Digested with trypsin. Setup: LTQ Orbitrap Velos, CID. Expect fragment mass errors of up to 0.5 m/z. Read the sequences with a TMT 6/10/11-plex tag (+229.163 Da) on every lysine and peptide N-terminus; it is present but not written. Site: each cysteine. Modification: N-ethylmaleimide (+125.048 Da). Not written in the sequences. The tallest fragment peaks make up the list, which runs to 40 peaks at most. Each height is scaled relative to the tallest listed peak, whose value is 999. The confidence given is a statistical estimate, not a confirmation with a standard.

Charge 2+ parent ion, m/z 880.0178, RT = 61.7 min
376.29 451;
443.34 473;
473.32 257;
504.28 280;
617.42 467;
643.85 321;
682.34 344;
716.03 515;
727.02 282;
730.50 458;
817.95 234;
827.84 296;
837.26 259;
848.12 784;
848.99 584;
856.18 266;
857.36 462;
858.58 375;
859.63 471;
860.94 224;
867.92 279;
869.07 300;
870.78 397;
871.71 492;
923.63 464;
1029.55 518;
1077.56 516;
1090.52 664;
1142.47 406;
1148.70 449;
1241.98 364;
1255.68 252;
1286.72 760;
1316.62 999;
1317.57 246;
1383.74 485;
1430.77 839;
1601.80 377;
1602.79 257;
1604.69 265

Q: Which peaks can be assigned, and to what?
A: 376.29 (y1), 504.28 (y2), 617.42 (y3), 730.50 (y4), 859.63 (y5), 1077.56 (y7), 1148.70 (y8), 1316.62 (y10), 1430.77 (y11), 716.03 (y11^2), 443.34 (b2), 682.34 (b5), 1029.55 (b8), 1142.47 (b9), 1255.68 (b10), 1383.74 (b11), 870.78 (p-H2O^2), 1317.57 (y10 13C)

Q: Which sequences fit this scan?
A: VNPAASMEIIQK - 0.99

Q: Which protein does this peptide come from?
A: Bifunctional heparan sulfate N-deacetylase/N-sulfotransferase 2 (Ndst2, P52850), residues 782 to 793.

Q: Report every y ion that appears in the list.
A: y1, y2, y3, y4, y5, y7, y8, y10 and y11.

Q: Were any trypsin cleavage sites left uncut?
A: None present.

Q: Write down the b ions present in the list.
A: b2, b5, b8, b9, b10 and b11.